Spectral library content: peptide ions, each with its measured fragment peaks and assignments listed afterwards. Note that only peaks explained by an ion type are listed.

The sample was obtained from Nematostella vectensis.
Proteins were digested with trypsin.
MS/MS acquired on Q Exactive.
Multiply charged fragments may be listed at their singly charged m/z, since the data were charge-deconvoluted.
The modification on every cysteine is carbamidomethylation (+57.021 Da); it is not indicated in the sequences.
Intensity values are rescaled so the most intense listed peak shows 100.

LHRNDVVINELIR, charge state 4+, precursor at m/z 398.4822
110.071 24 immonium H
158.092 14 y1-NH3
175.119 73 y1
251.150 12 b2
271.176 8 y2-NH3
288.202 93 y2
401.287 30 y3
530.332 11 y4
636.320 66 b5
644.373 8 y5
707.393 15 a6
735.389 100 b6
834.457 96 b7
947.540 17 b8
1061.583 9 b9
Certainty: confident, 99%

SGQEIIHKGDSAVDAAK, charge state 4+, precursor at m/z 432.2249
129.102 100 y1-H2O
130.086 35 y1-NH3
145.061 32 b2
145.097 28 y3++
147.113 60 y1
200.139 8 y2-H2O
201.123 8 y2-NH3
218.150 41 y2
258.108 10 int. DAA
273.120 16 b3
286.140 8 int. AVD
289.187 47 y3
315.130 11 int. GQE
402.163 16 b4
503.281 42 y5
515.247 8 b5
961.496 15 y10
1098.554 41 y11
1453.763 18 y14
1564.799 28 y15-NH3
Certainty: confident, 99%

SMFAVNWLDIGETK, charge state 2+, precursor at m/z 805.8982
120.081 100 immonium F
129.102 39 y1-H2O
130.086 11 y1-NH3
147.113 20 y1
159.092 22 immonium W
187.071 6 int. GE
191.085 46 a2
191.118 6 int. FA-CO
201.123 14 int. LD-CO
219.080 55 b2
219.113 24 int. FA
229.119 12 int. LD
248.160 21 y2
348.136 5 b3-H2O
366.147 49 b3
419.174 6 b4-H2O
434.225 31 y4
437.186 34 b4
518.243 5 b5-H2O
547.309 34 y5
662.334 31 y6
775.422 36 y7
961.500 31 y8
1058.516 5 y9-NH3
1075.537 43 y9
1174.609 30 y10
1245.653 21 y11
Certainty: confident, 99%

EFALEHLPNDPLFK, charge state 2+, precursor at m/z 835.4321
120.081 17 immonium F
129.102 15 y1-H2O
130.086 10 y1-NH3
147.113 15 y1
183.149 6 int. LP-CO
185.129 3 int. AL
211.144 12 int. LP
223.156 4 int. HL-CO
243.134 3 int. LE
249.099 2 int. EH-H2O
249.122 11 a2
251.150 9 int. HL
267.108 6 int. EH
276.171 6 y2-H2O
277.118 11 b2
294.181 48 y2
327.131 5 int. PND
330.144 10 b3-H2O
348.155 22 b3
358.212 8 int. PLF
380.193 8 int. LEH
407.267 4 y3
443.226 3 b4-H2O
451.230 2 int. ALEH
461.239 3 b4
504.318 100 y4
537.266 4 int. PNDPL
590.286 4 b5
605.316 2 y10++
619.347 2 y5
684.333 4 int. PNDPLF
699.346 11 a6
709.329 14 b6-H2O
727.341 31 b6
812.428 14 y7-H2O
822.415 10 b7-H2O
830.440 80 y7
840.424 50 b7
943.525 20 y8
1080.584 27 y9
1148.538 13 b10-H2O
1166.550 36 b10
1209.633 7 y10
1263.609 3 b11
1359.663 2 b12-NH3
1376.687 10 b12
1393.740 7 y12
1540.810 2 y13
1669.855 63 precursor
Certainty: confident, 99%

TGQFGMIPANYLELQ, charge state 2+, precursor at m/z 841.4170
120.081 16 immonium F
130.050 51 y1-NH3
136.076 41 immonium Y
147.076 100 y1
243.134 22 y2-NH3
260.161 66 y2
283.140 28 int. PAN
287.135 26 b3
336.139 13 int. FGM
446.203 38 int. PANY
473.211 11 b5-H2O
559.291 44 int. PANYL
622.265 33 b6
688.327 76 int. PANYLE
707.354 9 a7
717.340 10 b7-H2O
718.326 21 b7-NH3
735.348 43 b7
947.482 60 y8
1017.485 16 b10
1180.549 30 b11
Certainty: confident, 99%